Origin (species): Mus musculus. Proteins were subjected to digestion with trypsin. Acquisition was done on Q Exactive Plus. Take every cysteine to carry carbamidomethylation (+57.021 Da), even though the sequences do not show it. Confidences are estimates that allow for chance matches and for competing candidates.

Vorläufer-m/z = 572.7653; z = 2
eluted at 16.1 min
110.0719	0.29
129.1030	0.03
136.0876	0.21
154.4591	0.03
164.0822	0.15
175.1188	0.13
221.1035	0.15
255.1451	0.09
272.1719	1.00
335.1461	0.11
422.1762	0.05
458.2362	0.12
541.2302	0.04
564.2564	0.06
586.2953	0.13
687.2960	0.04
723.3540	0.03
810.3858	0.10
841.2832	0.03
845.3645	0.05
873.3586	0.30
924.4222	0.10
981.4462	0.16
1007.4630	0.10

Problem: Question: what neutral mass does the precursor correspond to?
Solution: Result 1143.516 Da; calc: (m/z − 1.00728) × 2.

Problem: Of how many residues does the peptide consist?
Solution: Its length is 10 residues.

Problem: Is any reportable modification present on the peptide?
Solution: Yes - an acetaldehyde adduct on the N-terminus.

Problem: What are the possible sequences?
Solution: (+26.02)-HGNSHQGEPR (prob. 0.90)

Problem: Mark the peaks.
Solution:
175.1188 y1
272.1719 y2
458.2362 y4
586.2953 y5
723.3540 y6
810.3858 y7
924.4222 y8
981.4462 y9
164.0822 b1
221.1035 b2
335.1461 b3
422.1762 b4
687.2960 b6
873.3586 b8
255.1451 y2-NH3
541.2302 b5-H2O
136.0876 a1
845.3645 a8
564.2564 precursor-NH3++
110.0719 imm H

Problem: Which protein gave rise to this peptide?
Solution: Keratin, type I cytoskeletal 10 (KRT10, P13645, Homo sapiens), residues 185 to 194.

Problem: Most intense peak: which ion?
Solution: m/z 272.1719 corresponds to y2, i.e. the last 2 residues (PR), charge 1+.